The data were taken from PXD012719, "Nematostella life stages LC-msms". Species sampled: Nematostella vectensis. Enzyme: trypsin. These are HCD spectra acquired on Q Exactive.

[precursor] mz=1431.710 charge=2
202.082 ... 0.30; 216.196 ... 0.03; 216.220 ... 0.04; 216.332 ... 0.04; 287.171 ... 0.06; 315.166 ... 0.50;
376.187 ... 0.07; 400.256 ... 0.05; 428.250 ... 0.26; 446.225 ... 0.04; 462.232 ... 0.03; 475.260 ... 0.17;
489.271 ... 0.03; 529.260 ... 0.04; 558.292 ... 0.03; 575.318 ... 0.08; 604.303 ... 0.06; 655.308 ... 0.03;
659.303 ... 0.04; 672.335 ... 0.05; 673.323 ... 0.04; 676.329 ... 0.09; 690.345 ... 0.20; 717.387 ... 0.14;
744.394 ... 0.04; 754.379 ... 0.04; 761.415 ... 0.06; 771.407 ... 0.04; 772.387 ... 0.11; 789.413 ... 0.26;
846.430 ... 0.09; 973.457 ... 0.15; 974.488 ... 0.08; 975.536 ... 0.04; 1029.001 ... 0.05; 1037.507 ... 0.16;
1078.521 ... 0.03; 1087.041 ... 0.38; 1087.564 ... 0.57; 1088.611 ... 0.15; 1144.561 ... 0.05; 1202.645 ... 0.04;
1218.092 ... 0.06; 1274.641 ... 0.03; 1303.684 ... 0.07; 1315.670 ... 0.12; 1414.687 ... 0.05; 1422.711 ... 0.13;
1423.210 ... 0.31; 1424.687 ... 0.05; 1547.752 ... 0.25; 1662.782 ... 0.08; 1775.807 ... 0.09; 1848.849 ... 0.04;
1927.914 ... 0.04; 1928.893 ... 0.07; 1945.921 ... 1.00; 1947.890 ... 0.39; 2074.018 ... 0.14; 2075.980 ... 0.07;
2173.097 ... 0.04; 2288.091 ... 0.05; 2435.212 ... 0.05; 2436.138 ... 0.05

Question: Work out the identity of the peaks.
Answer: 202.082 -> b2 | 287.171 -> a3 | 315.166 -> b3 | 376.187 -> int IFD | 400.256 -> a4 | 428.250 -> b4 | 475.260 -> y4 | 489.271 -> int IIFD | 558.292 -> b5-NH3 | 575.318 -> b5 | 604.303 -> y5 | 672.335 -> b6-H2O | 673.323 -> b6-NH3 | 690.345 -> b6 | 717.387 -> y6 | 761.415 -> a7 | 771.407 -> b7-H2O | 772.387 -> b7-NH3 | 789.413 -> b7 | 846.430 -> y7 | 973.457 -> y16++ | 1029.001 -> y17-NH3++ | 1037.507 -> y17++ | 1078.521 -> y18-NH3++ | 1087.041 -> y18++ | 1144.561 -> y19++ | 1202.645 -> y10 | 1218.092 -> y20++ | 1274.641 -> y21++ | 1303.684 -> y11 | 1315.670 -> b11 | 1422.711 -> precursor-H2O++ | 1423.210 -> precursor-NH3++ | 1547.752 -> y13 | 1662.782 -> y14 | 1775.807 -> b15 | 1848.849 -> y15 | 1927.914 -> y16-H2O | 1928.893 -> y16-NH3 | 1945.921 -> y16 | 2074.018 -> y17 | 2173.097 -> y18 | 2288.091 -> y19

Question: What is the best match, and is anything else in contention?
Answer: SNIIFDVKPWDDETDLKELENSVR (very strong, 99%)

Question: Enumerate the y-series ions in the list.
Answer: y4, y5, y6, y7, y10, y11, y13, y14, y15, y16, y17, y18, y19, y20 and y21.